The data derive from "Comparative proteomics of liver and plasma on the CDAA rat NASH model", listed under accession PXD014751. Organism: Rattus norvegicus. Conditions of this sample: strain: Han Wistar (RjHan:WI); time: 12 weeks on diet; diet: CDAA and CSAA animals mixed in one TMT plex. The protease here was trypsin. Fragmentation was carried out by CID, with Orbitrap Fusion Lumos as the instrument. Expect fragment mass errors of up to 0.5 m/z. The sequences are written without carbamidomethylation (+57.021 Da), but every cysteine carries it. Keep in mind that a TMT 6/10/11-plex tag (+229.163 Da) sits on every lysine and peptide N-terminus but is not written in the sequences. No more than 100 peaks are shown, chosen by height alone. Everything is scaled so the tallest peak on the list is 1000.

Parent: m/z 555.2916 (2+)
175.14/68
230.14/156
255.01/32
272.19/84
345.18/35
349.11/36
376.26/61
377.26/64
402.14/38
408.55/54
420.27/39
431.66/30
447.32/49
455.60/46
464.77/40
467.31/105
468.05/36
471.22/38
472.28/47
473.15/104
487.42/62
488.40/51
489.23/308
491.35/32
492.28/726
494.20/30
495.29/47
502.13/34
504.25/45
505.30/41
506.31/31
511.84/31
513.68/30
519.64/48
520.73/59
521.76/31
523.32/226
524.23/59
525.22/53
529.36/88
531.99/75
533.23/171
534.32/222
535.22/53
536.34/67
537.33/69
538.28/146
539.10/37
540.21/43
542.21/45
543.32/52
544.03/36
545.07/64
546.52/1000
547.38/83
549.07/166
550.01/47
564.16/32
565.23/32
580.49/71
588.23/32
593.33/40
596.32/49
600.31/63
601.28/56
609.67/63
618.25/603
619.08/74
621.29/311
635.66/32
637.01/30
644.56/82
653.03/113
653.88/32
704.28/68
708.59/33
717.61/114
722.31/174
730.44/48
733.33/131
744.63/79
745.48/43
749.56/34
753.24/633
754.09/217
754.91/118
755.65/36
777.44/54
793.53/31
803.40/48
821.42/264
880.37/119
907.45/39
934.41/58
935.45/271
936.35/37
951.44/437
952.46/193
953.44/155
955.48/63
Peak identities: 546.52 = p-H2O++; 492.28 = b2; 618.25 = y5; 621.29 = b3; 489.23 = y4; 935.45 = b6; 821.42 = b5; 722.31 = b4; 733.33 = y6; 272.19 = y2-NH3; 619.08 = y5 iso1; 704.28 = b4-H2O; 175.14 = y1; 377.26 = b1; 600.31 = y5-H2O; 803.40 = b5-H2O; 472.28 = y4-NH3; 593.33 = a3; 471.22 = y4-H2O; 936.35 = b6 iso1
Leading candidate: FDETVNR 99%
Modified residues: only the fixed ones
Error: -2.6 ppm
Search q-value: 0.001
Species: Rattus norvegicus
Observed mass: 1108.569 Da
Termini: one end was not made by the enzyme